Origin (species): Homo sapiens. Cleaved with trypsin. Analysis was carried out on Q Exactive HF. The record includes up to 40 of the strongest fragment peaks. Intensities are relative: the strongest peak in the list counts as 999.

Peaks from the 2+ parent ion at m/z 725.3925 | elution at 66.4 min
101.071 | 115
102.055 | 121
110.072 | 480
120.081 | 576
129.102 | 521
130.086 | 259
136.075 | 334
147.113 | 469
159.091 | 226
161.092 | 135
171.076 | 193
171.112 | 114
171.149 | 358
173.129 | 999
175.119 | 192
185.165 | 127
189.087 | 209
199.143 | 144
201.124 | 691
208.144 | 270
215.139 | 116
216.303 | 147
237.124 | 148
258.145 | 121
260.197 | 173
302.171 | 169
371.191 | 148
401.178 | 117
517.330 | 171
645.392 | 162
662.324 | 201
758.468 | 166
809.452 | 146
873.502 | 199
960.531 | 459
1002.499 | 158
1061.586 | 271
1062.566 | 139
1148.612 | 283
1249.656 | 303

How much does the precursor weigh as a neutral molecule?
Computed: 1448.770 Da. Method: (m/z − 1.00728) × 2.

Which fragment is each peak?
| m/z | ion |
|---|---|
| 147.113 | y1 +K |
| 260.197 | y2 +I |
| 517.330 | y5 +SGI |
| 645.392 | y6 +Q |
| 758.468 | y7 +L |
| 873.502 | y8 +D |
| 960.531 | y9 +S |
| 1061.586 | y10 +T |
| 1148.612 | y11 +S |
| 1249.656 | y12 +T |
| 201.124 | b2 +SL |
| 302.171 | b3 +T |
| 129.102 | y1-18 |
| 130.086 | y1-17 |
| 371.191 | b4-18 |
| 173.129 | a2 |
| 161.092 | internal-TS-28 |
| 171.076 | internal-TS-18 |
| 171.112 | internal-GI |
| 189.087 | internal-TS |
| 215.139 | internal-LT |
| 258.145 | internal-SGI |
| 101.071 | imm. Q |

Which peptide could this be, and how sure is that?
SLTSTSDLQSGIIK, probability 99%

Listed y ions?
y1, y2, y5, y6, y7, y8, y9, y10, y11 and y12.

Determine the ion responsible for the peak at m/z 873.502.
The peak at m/z 873.502 is assigned to y8, which represents the last 8 residues (DLQSGIIK), charge 1+.